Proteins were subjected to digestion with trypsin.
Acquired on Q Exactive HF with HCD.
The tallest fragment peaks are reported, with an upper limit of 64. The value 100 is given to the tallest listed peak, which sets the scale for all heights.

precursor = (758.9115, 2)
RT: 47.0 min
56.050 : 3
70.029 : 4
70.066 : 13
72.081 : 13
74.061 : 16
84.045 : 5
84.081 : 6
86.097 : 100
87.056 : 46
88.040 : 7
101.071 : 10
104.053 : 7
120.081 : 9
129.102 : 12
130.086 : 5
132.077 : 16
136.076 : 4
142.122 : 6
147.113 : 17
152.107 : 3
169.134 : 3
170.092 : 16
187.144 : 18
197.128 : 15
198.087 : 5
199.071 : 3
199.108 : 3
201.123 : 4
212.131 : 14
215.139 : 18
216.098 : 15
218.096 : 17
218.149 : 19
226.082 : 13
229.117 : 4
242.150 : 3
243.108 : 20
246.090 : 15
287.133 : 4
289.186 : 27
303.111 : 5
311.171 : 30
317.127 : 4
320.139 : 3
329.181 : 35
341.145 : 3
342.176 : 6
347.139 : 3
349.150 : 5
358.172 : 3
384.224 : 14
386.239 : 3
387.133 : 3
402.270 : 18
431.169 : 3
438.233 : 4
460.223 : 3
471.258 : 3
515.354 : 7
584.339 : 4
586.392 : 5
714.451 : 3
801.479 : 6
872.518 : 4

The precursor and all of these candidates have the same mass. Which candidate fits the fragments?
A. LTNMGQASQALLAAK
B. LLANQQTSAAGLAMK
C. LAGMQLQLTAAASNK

A, peptide LTNMGQASQALLAAK. For the b and y ions, the match counts are 12 for A, 1 for B and 2 for C.

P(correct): 0.99
Assigned peaks:
- immonium L/I, 86.097
- immonium N, 87.056
- b3, 329.181
- b3-H2O, 311.171
- y3, 289.186
- y2, 218.149
- y4, 402.270
- a2, 187.144
- b2, 215.139
- y1, 147.113
- internal NM-CO, 218.096
- immonium T, 74.061
- b2-H2O, 197.128
- internal TN, 216.098
- internal NM, 246.090
- y1-H2O, 129.102
- immonium Q, 101.071
- y5, 515.354
- immonium M, 104.053
- y8, 801.479
- immonium K-NH3, 84.081
- y6, 586.392
- y1-NH3, 130.086
- internal TN-H2O, 198.087
- internal NMG, 303.111
- immonium Q-NH3, 84.045
- y9, 872.518
- internal MGQ, 317.127
- internal QAS, 287.133
- y2-NH3, 201.123
- internal NMGQ, 431.169
- internal ASQA, 358.172
- internal TNM, 347.139
- b4, 460.223
- y7, 714.451